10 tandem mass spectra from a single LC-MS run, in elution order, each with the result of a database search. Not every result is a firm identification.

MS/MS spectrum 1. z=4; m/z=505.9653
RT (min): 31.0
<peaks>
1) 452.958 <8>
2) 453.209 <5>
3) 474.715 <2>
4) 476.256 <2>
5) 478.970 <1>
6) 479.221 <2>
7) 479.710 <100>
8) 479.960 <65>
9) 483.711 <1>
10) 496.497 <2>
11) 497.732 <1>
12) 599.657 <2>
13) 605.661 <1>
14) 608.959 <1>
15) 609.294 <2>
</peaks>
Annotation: -
Best candidate: unknown
Measured neutral mass: 2019.832 Da

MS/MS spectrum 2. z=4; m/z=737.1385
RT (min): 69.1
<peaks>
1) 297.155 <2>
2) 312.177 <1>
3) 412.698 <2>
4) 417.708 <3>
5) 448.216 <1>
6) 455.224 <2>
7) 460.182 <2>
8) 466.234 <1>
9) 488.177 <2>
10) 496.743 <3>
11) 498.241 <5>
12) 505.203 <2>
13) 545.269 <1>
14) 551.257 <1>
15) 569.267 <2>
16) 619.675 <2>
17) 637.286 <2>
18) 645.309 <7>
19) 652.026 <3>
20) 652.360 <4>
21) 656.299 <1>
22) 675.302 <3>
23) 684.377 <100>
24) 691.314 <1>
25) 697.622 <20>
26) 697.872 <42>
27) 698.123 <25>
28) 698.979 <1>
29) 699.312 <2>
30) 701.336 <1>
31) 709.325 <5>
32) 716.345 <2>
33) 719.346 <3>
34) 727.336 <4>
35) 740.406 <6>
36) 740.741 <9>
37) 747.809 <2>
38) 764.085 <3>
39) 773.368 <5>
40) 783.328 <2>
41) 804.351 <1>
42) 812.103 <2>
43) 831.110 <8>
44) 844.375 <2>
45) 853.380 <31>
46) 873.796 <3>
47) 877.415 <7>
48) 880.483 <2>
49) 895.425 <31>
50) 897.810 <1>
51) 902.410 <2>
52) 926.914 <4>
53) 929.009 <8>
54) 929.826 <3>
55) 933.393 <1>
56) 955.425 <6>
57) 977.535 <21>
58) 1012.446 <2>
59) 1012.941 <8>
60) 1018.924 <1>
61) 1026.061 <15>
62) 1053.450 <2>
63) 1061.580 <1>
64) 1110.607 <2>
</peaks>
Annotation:
- 297.155: int. PAQ
- 455.224: b5
- 551.257: b7-18
- 569.267: b7
- 619.675: y16^3
- 652.026: y17^3
- 652.360: y17^3 iso1
- 656.299: b8
- 684.377: y18^3
- 697.622: y27^4
- 697.872: y27^4 iso1
- 698.123: y27^4 iso2
- 709.325: b9-18
- 727.336: b9
- 740.406: y20^3
- 740.741: y20^3 iso1
- 764.085: y21^3
- 812.103: y23^3
- 831.110: y24^3
- 873.796: y25^3
- 877.415: b11-18
- 880.483: y15^2
- 895.425: b11
- 929.009: y16^2
- 929.826: y27^3
- 977.535: y17^2
- 1026.061: y18^2
- 1061.580: y19^2
- 1110.607: y9-17
Best candidate: SAPAQGGSAPAPPPPPTHTVQHEGFLLRK (0.90)
Explained intensity: 74% | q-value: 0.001 | From protein: Spectrin beta chain (Sptbn4, Q8VIE5) | Protein's organism: Mus musculus | Measured neutral mass: 2944.525 Da

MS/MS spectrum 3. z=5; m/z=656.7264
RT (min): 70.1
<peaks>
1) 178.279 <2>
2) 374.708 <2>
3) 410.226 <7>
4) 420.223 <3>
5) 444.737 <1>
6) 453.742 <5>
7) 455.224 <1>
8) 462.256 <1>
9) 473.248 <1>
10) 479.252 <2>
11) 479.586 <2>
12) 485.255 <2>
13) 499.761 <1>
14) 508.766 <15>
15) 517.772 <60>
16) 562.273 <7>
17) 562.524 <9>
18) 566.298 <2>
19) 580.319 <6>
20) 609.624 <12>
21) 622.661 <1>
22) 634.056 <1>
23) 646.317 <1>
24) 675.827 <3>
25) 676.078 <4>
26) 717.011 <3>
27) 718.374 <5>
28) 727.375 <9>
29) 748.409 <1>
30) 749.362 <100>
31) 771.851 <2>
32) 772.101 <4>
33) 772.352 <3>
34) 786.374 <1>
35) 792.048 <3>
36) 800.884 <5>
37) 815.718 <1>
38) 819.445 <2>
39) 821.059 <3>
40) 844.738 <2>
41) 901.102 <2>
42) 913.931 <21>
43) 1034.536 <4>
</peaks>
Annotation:
- 374.708: b8^2
- 410.226: b9^2
- 420.223: int. QPPP
- 444.737: b10-18^2
- 453.742: b10^2
- 455.224: int. PAASQ
- 508.766: b11-18^2
- 517.772: b11^2
- 566.298: b12^2
- 580.319: b6
- 609.624: y15^3
- 646.317: int. PPPQPE
- 717.011: y18^3
- 718.374: b15-18^2
- 727.375: b15^2
- 748.409: b8
- 749.362: y19^3
- 792.048: y20^3
- 800.884: y13^2
- 819.445: b9
- 821.059: y21^3
- 844.738: y22^3
- 1034.536: b11
Best candidate: GRPAPTPAASQPPPQPEM[Oxidation]PDLSHLTEEERK (0.90)
Explained intensity: 79% | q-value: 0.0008 | Measured neutral mass: 3278.596 Da

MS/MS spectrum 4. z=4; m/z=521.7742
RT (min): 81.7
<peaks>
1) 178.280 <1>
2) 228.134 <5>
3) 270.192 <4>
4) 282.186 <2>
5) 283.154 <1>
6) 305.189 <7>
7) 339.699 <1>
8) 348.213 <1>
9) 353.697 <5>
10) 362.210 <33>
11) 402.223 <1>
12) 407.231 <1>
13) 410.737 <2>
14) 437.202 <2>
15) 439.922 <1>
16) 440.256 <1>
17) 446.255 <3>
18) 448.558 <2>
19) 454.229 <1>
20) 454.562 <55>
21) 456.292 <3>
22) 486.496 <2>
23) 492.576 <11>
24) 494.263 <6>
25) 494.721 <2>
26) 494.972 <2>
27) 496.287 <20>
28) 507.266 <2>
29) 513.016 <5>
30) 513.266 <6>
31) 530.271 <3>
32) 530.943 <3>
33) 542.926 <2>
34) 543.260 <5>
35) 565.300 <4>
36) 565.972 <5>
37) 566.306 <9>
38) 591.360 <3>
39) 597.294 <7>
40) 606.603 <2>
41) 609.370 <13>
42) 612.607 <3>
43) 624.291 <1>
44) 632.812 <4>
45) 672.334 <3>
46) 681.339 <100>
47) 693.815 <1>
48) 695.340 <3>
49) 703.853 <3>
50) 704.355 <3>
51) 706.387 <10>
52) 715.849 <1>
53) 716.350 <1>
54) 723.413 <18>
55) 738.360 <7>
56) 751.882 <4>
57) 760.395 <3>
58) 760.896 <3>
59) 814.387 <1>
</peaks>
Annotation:
- 228.134: int. LN
- 270.192: b2
- 283.154: y5^2
- 305.189: b5^2
- 339.699: y6^2
- 353.697: b6-17^2
- 362.210: b6^2
- 402.223: b7-17^2
- 407.231: y3
- 410.737: b7^2
- 446.255: b8^2
- 454.229: int. PELN
- 454.562: y12^3
- 492.576: y13^3
- 494.263: y4
- 496.287: b4
- 507.266: b13^3
- 530.271: y14^3
- 530.943: b14^3
- 565.300: y5
- 591.360: b5-18
- 597.294: y10^2
- 609.370: b5
- 632.812: y11^2
- 672.334: y12-18^2
- 681.339: y12^2
- 695.340: b12-17^2
- 703.853: b12^2
- 704.355: b12^2 iso1
- 706.387: b6-17
- 723.413: b6
- 738.360: y13^2
- 751.882: b13-17^2
- 760.395: b13^2
- 760.896: b13^2 iso1
Best candidate: RLPELNPAERDDLASIM[Oxidation]K (0.99)
Explained intensity: 85% | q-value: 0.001 | From protein: Galactose-1-phosphate uridylyltransferase (Galt, Q03249) | Protein's organism: Mus musculus | Measured neutral mass: 2083.068 Da

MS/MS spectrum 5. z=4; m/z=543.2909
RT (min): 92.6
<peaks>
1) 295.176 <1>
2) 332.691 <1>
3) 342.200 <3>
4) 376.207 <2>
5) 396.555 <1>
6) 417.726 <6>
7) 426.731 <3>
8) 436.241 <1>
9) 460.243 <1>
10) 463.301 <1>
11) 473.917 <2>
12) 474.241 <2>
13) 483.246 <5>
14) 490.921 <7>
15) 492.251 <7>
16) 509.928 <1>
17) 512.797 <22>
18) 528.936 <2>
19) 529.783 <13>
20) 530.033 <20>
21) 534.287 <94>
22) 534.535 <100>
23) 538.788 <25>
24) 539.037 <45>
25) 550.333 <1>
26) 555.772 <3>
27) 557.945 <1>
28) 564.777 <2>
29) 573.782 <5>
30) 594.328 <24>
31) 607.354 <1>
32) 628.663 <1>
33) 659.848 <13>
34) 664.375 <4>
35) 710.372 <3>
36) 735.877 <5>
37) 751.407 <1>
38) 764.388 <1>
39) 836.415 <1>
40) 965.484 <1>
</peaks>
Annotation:
- 295.176: b6-18^2
- 332.691: b7^2
- 342.200: y9^3
- 376.207: b8^2
- 396.555: y10^3
- 417.726: b9-18^2
- 426.731: b9^2
- 463.301: b4
- 473.917: y12^3
- 483.246: b10-18^2
- 492.251: b10^2
- 512.797: y9^2
- 538.788: precursor-18^4
- 539.037: precursor-17^4
- 550.333: b5
- 564.777: b11-18^2
- 573.782: b11^2
- 594.328: y10^2
- 607.354: b6
- 659.848: y11^2
- 664.375: b7
- 710.372: y12^2
- 751.407: b8
- 965.484: b10-18
Best candidate: HIVLSGGSTMYPGLPSRLER (0.90)
Explained intensity: 41% | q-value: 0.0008 | From protein: Actin-related protein 2 (Actr2, P61161) | Protein's organism: Mus musculus | Measured neutral mass: 2169.134 Da

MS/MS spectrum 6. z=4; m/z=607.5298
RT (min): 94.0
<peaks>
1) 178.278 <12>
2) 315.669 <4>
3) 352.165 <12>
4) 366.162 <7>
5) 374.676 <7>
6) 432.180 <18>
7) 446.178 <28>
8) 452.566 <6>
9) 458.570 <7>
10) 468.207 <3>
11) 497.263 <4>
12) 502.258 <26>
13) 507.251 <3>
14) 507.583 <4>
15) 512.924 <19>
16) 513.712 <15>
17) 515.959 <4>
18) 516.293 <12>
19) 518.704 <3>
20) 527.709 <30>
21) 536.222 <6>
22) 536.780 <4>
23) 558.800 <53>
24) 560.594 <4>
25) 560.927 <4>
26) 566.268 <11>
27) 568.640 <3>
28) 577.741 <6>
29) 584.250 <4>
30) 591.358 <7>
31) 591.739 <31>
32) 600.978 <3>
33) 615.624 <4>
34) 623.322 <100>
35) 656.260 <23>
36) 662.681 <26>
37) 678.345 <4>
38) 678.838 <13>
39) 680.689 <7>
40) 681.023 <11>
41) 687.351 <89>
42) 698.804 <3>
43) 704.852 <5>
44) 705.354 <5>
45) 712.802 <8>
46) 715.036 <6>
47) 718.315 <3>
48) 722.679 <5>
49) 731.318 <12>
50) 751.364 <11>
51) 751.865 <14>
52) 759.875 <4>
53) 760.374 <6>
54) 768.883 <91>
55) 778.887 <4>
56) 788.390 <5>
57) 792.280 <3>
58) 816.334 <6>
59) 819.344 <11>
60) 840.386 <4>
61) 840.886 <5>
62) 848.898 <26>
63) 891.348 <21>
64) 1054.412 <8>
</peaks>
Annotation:
- 366.162: b6^2
- 446.178: b7^2
- 458.570: y11^3
- 502.258: y8^2
- 512.924: y12^3
- 518.704: b8-18^2
- 527.709: b8^2
- 558.800: y9^2
- 566.268: y13^3
- 584.250: b5
- 591.739: b9^2
- 623.322: y10^2
- 656.260: b10^2
- 678.345: y11-18^2
- 678.838: y11-17^2
- 687.351: y11^2
- 712.802: b11^2
- 731.318: b6
- 759.875: y12-18^2
- 760.374: y12-17^2
- 768.883: y12^2
- 840.386: y13-17^2
- 840.886: y13-17^2 iso1
- 848.898: y13^2
- 891.348: b7
- 1054.412: b8
Best candidate: VAHM[Oxidation]EFC[Carbamidomethyl]YQELC[Carbamidomethyl]QLAAERR (0.90)
Explained intensity: 70% | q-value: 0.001 | From protein: Spectrin beta chain, non-erythrocytic 1 (Sptbn1, Q62261) | Protein's organism: Mus musculus | Measured neutral mass: 2426.090 Da

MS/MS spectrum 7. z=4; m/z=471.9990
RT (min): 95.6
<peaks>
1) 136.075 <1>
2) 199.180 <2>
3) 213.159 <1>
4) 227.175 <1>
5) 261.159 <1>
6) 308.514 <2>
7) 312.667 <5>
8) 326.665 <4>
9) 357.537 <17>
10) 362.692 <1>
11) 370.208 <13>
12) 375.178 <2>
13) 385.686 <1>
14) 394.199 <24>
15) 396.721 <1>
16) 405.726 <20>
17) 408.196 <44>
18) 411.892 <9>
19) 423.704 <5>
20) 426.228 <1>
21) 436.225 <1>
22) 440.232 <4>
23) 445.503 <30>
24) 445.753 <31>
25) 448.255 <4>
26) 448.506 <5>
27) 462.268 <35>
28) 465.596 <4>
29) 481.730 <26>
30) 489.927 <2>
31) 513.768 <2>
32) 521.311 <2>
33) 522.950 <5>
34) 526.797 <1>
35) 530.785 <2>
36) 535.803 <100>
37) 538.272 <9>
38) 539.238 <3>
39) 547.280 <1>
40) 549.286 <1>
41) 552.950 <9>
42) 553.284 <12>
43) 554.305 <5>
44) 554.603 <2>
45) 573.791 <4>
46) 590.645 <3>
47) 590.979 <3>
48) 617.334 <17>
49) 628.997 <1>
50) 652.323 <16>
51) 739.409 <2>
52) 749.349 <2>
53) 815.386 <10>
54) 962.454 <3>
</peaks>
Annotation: -
Best candidate: unidentified
Measured neutral mass: 1883.967 Da

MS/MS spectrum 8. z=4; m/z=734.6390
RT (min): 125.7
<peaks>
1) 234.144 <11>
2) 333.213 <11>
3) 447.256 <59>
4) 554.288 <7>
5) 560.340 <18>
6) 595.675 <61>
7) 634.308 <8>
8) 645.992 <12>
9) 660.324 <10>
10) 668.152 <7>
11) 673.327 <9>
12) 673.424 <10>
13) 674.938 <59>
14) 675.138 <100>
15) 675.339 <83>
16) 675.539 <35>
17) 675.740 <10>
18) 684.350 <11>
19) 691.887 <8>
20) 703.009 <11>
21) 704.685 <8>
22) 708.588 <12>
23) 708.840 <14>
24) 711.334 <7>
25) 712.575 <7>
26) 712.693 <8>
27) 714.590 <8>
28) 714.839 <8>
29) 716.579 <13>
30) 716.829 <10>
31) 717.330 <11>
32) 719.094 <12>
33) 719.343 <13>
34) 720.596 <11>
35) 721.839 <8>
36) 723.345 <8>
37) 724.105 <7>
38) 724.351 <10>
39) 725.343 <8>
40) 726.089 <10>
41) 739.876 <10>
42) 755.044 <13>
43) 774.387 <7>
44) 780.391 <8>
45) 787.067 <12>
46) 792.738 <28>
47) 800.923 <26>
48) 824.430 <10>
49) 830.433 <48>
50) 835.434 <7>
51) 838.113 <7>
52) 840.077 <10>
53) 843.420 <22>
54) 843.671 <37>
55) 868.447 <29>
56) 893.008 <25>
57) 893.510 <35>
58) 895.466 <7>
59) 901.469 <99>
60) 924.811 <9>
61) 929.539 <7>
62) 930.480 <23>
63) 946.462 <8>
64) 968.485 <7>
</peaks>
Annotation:
- 234.144: y2
- 333.213: y3
- 447.256: y4
- 560.340: y5
- 645.992: b20^3
- 673.424: y6
- 739.876: b16^2
- 755.044: b23^3
- 774.387: b17-18^2
- 792.738: b24^3
- 830.433: b25^3
- 868.447: b26^3
- 901.469: b27^3
- 929.539: y8
- 930.480: b28^3
- 968.485: b20^2
Best candidate: GRAGHQSAAASNLSGLSLQEAQQILNVSK (0.90)
Explained intensity: 32% | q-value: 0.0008 | Measured neutral mass: 2934.527 Da

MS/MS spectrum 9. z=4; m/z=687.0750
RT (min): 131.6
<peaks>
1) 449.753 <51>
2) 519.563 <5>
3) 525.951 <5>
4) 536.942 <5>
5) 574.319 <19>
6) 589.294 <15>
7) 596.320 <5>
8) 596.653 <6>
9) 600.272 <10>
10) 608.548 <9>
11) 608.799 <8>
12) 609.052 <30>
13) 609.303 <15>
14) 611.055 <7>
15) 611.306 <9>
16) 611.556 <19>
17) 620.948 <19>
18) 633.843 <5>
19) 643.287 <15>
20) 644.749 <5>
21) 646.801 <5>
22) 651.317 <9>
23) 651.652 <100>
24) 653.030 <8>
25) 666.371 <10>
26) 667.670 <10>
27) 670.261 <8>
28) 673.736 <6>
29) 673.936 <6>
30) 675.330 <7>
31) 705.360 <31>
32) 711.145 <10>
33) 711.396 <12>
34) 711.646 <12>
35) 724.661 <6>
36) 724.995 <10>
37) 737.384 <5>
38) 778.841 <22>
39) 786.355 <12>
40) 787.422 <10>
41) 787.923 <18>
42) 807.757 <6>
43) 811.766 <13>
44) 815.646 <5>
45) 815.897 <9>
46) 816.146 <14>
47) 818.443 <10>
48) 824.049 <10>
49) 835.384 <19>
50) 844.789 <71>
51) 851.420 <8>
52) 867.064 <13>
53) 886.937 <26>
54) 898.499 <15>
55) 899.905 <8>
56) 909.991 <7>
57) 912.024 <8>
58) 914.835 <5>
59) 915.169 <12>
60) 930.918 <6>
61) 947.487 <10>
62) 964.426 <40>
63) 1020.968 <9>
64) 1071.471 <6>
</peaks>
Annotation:
- 519.563: b13^3
- 574.319: y5
- 600.272: b15^3
- 643.287: b16^3
- 705.360: y6
- 724.661: b18^3
- 724.995: b18^3 iso1
- 778.841: b13^2
- 786.355: b20^3
- 818.443: y7
- 824.049: b21^3
- 835.384: b14^2
- 867.064: b22^3
- 899.905: b15^2
- 947.487: y8
- 964.426: b16^2
- 1020.968: b17^2
Best candidate: REDSM[Oxidation]VDNSQHLQIEELMNALEK (0.90)
Explained intensity: 27% | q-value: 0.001 | From protein: ERC protein 2 (Erc2, Q6PH08) | Protein's organism: Mus musculus | Measured neutral mass: 2744.271 Da

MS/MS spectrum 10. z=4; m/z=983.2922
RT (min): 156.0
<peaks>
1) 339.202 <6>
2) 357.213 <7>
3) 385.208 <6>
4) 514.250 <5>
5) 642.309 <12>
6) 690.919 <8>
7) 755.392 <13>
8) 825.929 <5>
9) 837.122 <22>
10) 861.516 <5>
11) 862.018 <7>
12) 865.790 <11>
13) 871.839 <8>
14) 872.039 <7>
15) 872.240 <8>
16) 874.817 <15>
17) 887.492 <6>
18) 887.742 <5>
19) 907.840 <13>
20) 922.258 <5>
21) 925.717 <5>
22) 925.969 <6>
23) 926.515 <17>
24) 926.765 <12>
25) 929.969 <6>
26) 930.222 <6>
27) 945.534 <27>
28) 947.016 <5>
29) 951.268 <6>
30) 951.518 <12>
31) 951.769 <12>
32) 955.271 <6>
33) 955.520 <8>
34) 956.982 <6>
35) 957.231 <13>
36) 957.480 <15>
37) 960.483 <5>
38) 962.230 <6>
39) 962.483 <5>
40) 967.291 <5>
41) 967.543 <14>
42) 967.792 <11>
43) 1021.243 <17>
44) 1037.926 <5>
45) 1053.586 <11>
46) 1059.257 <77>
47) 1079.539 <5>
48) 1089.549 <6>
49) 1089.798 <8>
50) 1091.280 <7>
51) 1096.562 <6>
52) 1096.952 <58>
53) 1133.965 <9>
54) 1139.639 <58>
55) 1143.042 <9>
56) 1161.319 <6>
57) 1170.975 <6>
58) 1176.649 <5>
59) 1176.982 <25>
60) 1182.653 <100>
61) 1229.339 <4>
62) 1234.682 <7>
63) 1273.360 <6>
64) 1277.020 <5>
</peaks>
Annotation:
- 357.213: y3-18
- 385.208: b4
- 514.250: b5
- 642.309: b6
- 690.919: y12^2
- 755.392: b7
- 837.122: y22^3
- 861.516: y15^2
- 862.018: y15^2 iso1
- 874.817: y23^3
- 907.840: y24^3
- 945.534: y25^3
- 967.291: precursor-64^4
- 967.543: precursor-64^4 iso1
- 967.792: precursor-64^4 iso2
- 1021.243: y27^3
- 1059.257: y28^3
- 1079.539: b10-17
- 1096.562: b10
- 1096.952: y29^3
- 1139.639: y30^3
- 1182.653: y31^3
- 1234.682: y33^3
Best candidate: IDGVEQLNNILVIGM[Oxidation]TNRPDLIDEALLRPGRLEVK (0.90)
Explained intensity: 61% | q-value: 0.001 | From protein: Vesicle-fusing ATPase (Nsf, P46460) | Protein's organism: Mus musculus | Measured neutral mass: 3929.140 Da

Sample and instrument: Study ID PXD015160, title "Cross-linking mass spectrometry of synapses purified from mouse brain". The sample originates from Mus musculus. Cross-linking mass spectrometry of mouse hippocampal synaptosomes cross-linked with DSSO to map synaptic protein complexes. Three biologically independent replicates were analysed, each fractionated by strong cation exchange. The sample: material: hippocampal synaptosomes; treatment: DSSO cross-linking. Digestion of the proteins employed trypsin. Data were collected with CID fragmentation on LTQ Orbitrap.